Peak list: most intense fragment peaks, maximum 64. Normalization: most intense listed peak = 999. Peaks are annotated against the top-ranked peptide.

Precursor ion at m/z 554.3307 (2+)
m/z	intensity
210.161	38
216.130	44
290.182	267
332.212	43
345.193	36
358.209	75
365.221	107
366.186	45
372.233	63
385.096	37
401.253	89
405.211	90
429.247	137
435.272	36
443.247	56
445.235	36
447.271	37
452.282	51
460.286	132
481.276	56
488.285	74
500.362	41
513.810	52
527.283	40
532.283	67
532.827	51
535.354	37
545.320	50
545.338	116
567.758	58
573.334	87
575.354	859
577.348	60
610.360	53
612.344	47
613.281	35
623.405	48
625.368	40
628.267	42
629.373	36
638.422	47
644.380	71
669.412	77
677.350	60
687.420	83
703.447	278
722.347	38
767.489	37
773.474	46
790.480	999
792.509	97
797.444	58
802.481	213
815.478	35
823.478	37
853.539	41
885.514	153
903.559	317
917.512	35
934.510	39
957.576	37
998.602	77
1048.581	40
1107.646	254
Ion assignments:
  290.182 a2
  358.209 internal PIF
  365.221 y3
  372.233 b6^2
  405.211 b3
  429.247 internal PIFA
  452.282 y8^2
  460.286 y4-18
  481.276 b8^2
  545.320 precursor-18^2
  575.354 y5
  612.344 b5-18
  703.447 y6
  790.480 y7
  903.559 y8
  1107.646 precursor
Peptide call: (cam)-FLSKPIFAK
Match confidence: fairly high, 90%
PTMs: carbamidomethylation on the N-terminus
Calculated mass: 1106.6488 Da
Protein match: Glutathione S-transferase Mu 2 (Gstm2, P15626)
Neutral mass: 1106.647 Da
Order not shown by the fragments: P5-I6, F7-A8

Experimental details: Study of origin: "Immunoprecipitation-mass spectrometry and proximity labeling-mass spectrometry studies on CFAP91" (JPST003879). The sample was prepared from Mus musculus. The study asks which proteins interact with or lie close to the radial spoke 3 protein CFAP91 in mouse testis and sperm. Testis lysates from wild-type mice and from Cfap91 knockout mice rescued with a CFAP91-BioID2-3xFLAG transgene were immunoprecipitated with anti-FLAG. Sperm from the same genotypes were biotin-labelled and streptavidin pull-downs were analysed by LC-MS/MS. The sample: method: nanoLC-MS/MS, timsTOF Pro. The protein sample was treated with trypsin for digestion.